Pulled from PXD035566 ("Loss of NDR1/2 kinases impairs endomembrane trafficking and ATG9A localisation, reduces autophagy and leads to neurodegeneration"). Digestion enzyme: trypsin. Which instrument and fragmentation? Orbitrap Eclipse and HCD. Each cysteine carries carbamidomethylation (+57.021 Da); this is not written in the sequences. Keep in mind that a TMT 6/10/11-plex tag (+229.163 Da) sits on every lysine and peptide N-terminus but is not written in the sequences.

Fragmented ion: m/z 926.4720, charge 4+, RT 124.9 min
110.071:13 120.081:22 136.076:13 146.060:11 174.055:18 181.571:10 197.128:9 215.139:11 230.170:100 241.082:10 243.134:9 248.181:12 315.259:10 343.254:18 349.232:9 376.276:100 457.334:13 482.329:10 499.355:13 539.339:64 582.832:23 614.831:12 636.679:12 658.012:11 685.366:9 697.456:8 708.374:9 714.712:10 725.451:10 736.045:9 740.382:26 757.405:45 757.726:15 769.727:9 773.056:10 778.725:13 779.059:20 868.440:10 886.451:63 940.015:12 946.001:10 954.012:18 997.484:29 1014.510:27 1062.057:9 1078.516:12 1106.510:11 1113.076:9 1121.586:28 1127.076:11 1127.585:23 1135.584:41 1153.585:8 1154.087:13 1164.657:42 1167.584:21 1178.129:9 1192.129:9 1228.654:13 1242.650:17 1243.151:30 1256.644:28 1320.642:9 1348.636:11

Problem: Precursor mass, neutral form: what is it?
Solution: Subtract 1.00728 from the m/z and multiply the result by 4: 3701.859 Da.

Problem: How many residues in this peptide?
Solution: Its length is 25 residues.

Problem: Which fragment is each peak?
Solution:
  376.276 y1 +K
  539.339 y2 +Y
  757.405 y3 +W(diox)
  886.451 y4 +E
  1014.510 y5 +Q
  1127.585 y6 +L
  1256.644 y7 +E
  685.366 y8++ +L
  343.254 b1 +L
  499.355 b2 +R
  725.451 b4 +PE
  1228.654 b8
  614.831 b8++
  1167.584 b17++
  778.725 b17+++
  740.382 y3-NH3
  868.440 y4-H2O
  997.484 y5-NH3
  482.329 b2-NH3
  1164.657 b8-CH4SO
  315.259 a1
  697.456 a4
  215.139 EL-CO internal
  243.134 EL internal
  120.081 imm F
  136.076 imm Y
  230.170 intact tag
  779.059 b17+++ 13C

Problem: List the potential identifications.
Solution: LRPEM(ox)LQDLRENTEFSELELQEW(diox)YK
Conf.: 90%

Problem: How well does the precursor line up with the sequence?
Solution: The error is -1.7 ppm, given a calculated m/z of 926.4736.

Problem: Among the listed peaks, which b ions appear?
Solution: b1, b2, b4, b8 and b17.